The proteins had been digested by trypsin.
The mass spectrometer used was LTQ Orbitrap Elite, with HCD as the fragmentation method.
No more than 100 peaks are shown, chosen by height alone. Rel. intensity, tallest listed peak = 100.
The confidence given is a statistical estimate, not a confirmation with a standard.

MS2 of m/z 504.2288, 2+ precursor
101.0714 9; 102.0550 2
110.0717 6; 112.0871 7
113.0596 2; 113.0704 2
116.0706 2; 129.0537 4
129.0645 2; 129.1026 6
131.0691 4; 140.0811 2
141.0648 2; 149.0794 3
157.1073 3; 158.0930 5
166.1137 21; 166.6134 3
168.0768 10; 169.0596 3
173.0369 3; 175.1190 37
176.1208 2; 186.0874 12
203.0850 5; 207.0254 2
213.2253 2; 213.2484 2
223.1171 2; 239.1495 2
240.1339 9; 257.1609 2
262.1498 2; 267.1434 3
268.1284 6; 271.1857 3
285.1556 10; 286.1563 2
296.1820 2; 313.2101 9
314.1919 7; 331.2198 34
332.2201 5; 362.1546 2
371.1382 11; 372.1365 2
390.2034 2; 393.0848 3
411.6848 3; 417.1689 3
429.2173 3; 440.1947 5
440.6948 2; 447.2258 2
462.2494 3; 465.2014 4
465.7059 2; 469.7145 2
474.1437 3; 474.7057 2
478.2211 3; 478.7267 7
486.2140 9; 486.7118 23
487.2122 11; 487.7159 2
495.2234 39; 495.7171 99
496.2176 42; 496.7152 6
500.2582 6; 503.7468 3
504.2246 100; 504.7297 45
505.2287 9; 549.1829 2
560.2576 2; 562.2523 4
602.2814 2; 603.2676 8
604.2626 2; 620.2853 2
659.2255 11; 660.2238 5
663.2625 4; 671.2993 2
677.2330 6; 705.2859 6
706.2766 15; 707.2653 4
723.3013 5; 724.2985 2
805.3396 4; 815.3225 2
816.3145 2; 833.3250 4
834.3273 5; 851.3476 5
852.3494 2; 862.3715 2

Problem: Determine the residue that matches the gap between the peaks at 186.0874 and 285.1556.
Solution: Gap of 99.0682 observed, consistent with residue mass 99.0684 for valine (V).

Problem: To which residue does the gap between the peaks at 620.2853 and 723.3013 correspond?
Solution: Delta = 103.0160; match: cysteine (C) (residue mass 103.0092).

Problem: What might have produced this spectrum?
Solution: QGVCCADRR
Estimated confidence: firm
Runners-up: none close

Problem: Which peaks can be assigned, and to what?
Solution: precursor^2+ (504.2246) | precursor-NH3^2+ (495.7171) | precursor^2+ iso1 (504.7297) | precursor-NH3^2+ iso1 (496.2176) | precursor-H2O^2+ (495.2234) | y1 (175.1190) | y2 (331.2198) | y6-NH3 (706.2766) | b2 (186.0874) | b4-NH3 (371.1382) | b7-H2O (659.2255) | b2-H2O (168.0768) | b3 (285.1556) | precursor^2+ iso2 (505.2287) | a1 (101.0714) | y5-NH3 (603.2676) | immonium R-NH3 (112.0871) | y2-NH3 (314.1919) | b3-NH3 (268.1284) | b7 (677.2330) | precursor-NH3^2+ iso2 (496.7152) | y4-NH3 (500.2582) | y6-H2O (705.2859) | y6 (723.3013) | internal-VC (203.0850) | y8^2+ (440.1947) | a2 (158.0930) | y2 iso1 (332.2201) | b7-H2O iso1 (660.2238) | y7-NH3 (805.3396) | b8 (833.3250) | y7^2+ (411.6848) | y3-NH3 (429.2173) | b2-NH3 (169.0596) | b3-H2O (267.1434) | internal-CCAD (393.0848) | b5-NH3 (474.1437) | b8^2+ (417.1689) | y1-H2O (157.1073) | b8-NH3 (816.3145) | y6^2+ (362.1546) | y8-NH3 (862.3715) | y1 iso1 (176.1208) | y5-H2O (602.2814) | b8-H2O (815.3225) | y5 (620.2853) | y8^2+ iso1 (440.6948) | y6 iso1 (724.2985) | internal-CC (207.0254) | b3 iso1 (286.1563) | a3 (257.1609)